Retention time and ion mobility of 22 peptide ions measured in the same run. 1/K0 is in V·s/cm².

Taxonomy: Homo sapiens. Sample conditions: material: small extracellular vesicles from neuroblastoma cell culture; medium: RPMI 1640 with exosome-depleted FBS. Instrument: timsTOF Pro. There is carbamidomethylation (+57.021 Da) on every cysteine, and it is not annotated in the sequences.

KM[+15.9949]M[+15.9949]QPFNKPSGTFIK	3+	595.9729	17.4	0.847
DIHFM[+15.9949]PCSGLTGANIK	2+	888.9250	31.5	1.068
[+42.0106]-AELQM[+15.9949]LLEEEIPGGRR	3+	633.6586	53.8	0.855
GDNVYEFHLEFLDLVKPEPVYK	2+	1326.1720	50.3	1.343
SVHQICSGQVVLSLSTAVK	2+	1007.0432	34.0	1.172
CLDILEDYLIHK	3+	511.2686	44.6	0.809
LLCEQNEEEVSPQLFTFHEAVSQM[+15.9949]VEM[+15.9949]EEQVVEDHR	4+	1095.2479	46.6	1.111
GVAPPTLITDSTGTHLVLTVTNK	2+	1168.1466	41.6	1.306
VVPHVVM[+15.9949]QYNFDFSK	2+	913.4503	32.3	1.105
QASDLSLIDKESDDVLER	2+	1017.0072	34.6	1.184
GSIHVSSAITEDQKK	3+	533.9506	12.3	0.828
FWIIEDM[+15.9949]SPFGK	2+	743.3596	46.8	0.983
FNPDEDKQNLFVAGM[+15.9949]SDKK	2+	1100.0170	21.3	1.187
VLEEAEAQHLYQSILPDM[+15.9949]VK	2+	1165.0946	41.1	1.294
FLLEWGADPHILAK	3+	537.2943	43.9	0.846
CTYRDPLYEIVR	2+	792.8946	33.2	1.029
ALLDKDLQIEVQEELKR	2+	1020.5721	36.9	1.252
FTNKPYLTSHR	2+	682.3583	10.6	0.974
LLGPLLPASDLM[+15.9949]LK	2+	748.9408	47.8	1.020
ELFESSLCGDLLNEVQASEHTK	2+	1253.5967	45.6	1.282
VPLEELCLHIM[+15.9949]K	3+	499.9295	32.9	0.801
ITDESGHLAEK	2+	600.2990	10.2	0.937